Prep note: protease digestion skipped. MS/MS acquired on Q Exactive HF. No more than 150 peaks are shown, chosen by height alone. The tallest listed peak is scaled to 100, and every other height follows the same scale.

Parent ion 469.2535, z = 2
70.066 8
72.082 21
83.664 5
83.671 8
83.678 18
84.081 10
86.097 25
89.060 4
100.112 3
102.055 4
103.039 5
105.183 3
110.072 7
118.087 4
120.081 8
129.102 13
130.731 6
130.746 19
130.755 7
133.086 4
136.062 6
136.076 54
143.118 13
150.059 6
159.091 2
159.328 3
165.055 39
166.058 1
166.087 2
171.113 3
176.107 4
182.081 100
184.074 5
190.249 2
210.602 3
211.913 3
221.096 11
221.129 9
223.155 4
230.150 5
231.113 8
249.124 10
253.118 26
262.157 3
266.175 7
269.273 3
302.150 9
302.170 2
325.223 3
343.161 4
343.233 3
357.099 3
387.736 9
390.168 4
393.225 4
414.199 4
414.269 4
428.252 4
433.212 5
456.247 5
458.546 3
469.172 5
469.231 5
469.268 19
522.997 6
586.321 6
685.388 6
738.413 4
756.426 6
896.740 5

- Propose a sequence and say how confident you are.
  TKLEGGVAY (99%)

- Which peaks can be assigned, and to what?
    72.082 imm V
  84.081 imm K-17
  86.097 imm L/I
  102.055 imm E
  136.076 imm Y
  143.118 internal VA-28
  171.113 internal VA
  182.081 y1
  230.150 b2
  253.118 y2
  325.223 b3-18
  343.161 internal EGGV
  343.233 b3
  428.252 internal KLEG
  586.321 b6
  685.388 b7
  738.413 b8-18
  756.426 b8

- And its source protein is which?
  Aminoacylase-1 (ACY1, Q03154), residues 254 to 262.

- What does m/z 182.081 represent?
  That peak, m/z 182.081, is y1: the last residue (Y), charge 1+.

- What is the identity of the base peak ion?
  That's y1 at m/z 182.081, in other words the last residue (Y), charge 1+.